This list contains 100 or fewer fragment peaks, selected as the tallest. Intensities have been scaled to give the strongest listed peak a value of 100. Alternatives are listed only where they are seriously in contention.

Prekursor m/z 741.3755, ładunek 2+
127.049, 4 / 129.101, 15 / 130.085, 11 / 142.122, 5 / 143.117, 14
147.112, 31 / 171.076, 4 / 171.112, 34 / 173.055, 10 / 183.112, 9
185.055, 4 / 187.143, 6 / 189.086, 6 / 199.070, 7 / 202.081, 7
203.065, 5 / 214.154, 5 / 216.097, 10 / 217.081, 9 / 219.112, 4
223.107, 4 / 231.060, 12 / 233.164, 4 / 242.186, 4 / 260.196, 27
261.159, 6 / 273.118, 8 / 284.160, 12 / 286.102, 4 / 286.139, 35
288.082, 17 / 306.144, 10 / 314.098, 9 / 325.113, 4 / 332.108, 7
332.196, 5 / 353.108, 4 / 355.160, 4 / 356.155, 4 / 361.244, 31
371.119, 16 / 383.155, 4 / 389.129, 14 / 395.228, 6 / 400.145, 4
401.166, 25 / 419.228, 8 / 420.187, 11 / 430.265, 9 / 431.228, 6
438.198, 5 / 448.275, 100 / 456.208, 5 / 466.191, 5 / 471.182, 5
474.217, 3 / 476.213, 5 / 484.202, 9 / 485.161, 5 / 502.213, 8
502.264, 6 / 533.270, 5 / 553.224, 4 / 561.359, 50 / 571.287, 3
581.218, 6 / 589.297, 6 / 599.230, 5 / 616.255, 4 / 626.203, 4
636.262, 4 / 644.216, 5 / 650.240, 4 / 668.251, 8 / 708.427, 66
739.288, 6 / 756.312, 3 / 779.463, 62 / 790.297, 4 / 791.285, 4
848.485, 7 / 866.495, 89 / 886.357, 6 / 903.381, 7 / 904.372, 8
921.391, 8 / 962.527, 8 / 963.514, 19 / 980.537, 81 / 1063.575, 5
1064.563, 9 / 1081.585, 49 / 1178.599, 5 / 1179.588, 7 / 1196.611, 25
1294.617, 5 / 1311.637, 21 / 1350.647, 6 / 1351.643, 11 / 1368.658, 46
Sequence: LGDDTNSAFISTLK
Conf.: confident, 99%
Runners-up: n/a
Modified residues: none | Chemical formula: C64H104N16O24 | Theoretical neutral mass: 1480.7409 Da | Precursor error: -3.0 ppm | Explained intensity: 85% | Bonds covered: 13 of 13 | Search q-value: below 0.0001 | Source protein: beta-N-acetylhexosaminidase (Fjoh_4819, A5FAE4) | Residues: 452-465 | Organism: Flavobacterium johnsoniae
Peak identities:
448.275,y4
866.495,y8
980.537,y9
708.427,y6
779.463,y7
561.359,y5
1081.585,y10
1368.658,y13
286.139,b3
171.112,b2
147.112,y1
361.244,y3
260.196,y2
1196.611,y11
401.166,b4
1311.637,y12
963.514,y9-NH3
288.082,int GDD
129.101,y1-H2O
389.129,int GDDT
143.117,a2
231.060,int DD
130.085,y1-NH3
1351.643,y13-NH3
420.187,int NSAF
173.055,int GD
216.097,int TN
306.144,int SAF
217.081,int DT
484.202,b5-H2O
1064.563,y10-NH3
314.098,int DDT-H2O
430.265,y4-H2O
502.213,b5
419.228,int SAFI
273.118,int NSA
921.391,b9
962.527,y9-H2O
904.372,b9-NH3
903.381,b9-H2O
1179.588,y11-NH3
848.485,y8-H2O
202.081,int NS
332.108,int DDT
199.070,int DT-H2O
1350.647,y13-H2O
189.086,int ST
261.159,int FI
1178.599,y11-H2O
1294.617,y12-NH3
599.230,b6-NH3
332.196,int AFI
1063.575,y10-H2O
203.065,int DD-CO
171.076,int ST-H2O
383.155,b4-H2O
616.255,b6
219.112,int AF
233.164,int FI-CO
242.186,y2-H2O
756.312,b8-H2O
474.217,a5

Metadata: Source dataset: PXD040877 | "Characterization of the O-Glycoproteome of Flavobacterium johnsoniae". Sample: Flavobacterium johnsoniae UW101. The sample: strain: UW101; extract: SDS-PAGE gel bands, trypsin digest. Proteolysis: trypsin. The peptides were measured on Orbitrap Fusion Lumos.